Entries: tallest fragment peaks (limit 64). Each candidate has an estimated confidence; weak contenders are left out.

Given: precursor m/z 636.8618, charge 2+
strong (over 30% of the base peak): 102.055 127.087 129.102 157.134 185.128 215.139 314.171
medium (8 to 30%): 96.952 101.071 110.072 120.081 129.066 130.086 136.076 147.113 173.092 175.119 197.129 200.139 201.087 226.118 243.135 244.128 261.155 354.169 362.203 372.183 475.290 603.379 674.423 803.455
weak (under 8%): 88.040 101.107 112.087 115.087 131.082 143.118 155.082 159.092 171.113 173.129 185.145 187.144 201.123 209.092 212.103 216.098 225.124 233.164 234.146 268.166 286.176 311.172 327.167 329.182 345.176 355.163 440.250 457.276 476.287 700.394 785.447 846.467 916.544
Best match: unassigned

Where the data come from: Proteins were subjected to digestion with trypsin. Fragmentation used: HCD.